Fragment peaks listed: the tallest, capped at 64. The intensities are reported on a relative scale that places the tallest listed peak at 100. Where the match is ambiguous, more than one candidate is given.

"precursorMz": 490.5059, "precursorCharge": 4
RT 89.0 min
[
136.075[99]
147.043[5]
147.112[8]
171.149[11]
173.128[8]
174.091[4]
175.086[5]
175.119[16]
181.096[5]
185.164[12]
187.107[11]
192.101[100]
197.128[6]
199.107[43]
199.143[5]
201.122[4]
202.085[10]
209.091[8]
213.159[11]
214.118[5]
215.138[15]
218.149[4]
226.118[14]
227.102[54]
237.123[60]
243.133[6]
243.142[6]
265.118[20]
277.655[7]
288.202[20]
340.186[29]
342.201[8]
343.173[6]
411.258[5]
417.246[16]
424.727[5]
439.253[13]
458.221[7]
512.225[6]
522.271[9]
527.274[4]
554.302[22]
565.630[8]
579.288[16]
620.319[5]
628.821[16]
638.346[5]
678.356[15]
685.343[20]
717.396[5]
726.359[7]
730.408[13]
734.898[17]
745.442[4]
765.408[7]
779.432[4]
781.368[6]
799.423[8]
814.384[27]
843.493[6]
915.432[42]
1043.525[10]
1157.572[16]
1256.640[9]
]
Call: YTPELVVNKTEMHELR, 99%
Modifications: none
Elemental formula: C86H139N23O27S
Backbone bonds with an ion: 14 of 15
Protein: UBX domain-containing protein 2 (UBX2, Q04228)
Protein's organism: Saccharomyces cerevisiae
Residues whose order the peaks leave open: Y1-T2
Identified fragments:
[
136.075[99] (Y immonium)
147.043[5] (?)
147.112[8] (?)
171.149[11] (VV-CO internal)
173.128[8] (?)
174.091[4] (?)
175.086[5] (?)
175.119[16] (y1)
181.096[5] (TP-H2O internal)
185.164[12] (LV-CO internal)
187.107[11] (?)
192.101[100] (?)
197.128[6] (?)
199.107[43] (TP internal)
199.143[5] (VV internal)
201.122[4] (?)
202.085[10] (?)
209.091[8] (PE-H2O internal)
213.159[11] (LV internal)
214.118[5] (VN internal)
215.138[15] (EL-CO internal)
218.149[4] (?)
226.118[14] (?)
227.102[54] (PE internal)
237.123[60] (a2)
243.133[6] (EL internal)
243.142[6] (NK internal)
265.118[20] (b2)
277.655[7] (y4^2+)
288.202[20] (y2)
340.186[29] (PEL internal)
342.201[8] (ELV internal)
343.173[6] (y5^2+)
411.258[5] (?)
417.246[16] (y3)
424.727[5] (?)
439.253[13] (PELV internal)
458.221[7] (y7^2+)
512.225[6] (?)
522.271[9] (y8^2+)
527.274[4] (?)
554.302[22] (y4)
565.630[8] (y14^3+)
579.288[16] (y9^2+)
620.319[5] (?)
628.821[16] (y10^2+)
638.346[5] (?)
678.356[15] (y11^2+)
685.343[20] (y5)
717.396[5] (?)
726.359[7] (?)
730.408[13] (?)
734.898[17] (y12^2+)
745.442[4] (?)
765.408[7] (?)
779.432[4] (?)
781.368[6] (?)
799.423[8] (y13^2+)
814.384[27] (y6)
843.493[6] (?)
915.432[42] (y7)
1043.525[10] (y8)
1157.572[16] (y9)
1256.640[9] (y10)
]

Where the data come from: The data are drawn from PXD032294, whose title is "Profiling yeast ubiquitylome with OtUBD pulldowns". Species sampled: Saccharomyces cerevisiae. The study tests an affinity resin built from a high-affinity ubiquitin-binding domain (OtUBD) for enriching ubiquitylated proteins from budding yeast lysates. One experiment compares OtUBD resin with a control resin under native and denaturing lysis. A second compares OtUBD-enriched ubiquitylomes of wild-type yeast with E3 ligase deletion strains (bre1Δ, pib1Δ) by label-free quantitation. Sample details: material: whole cell lysate, affinity pulldown eluate; medium: YPD; time: mid-exponential phase. Peptides were produced with trypsin as the protease. For these measurements the instrument was Q Exactive.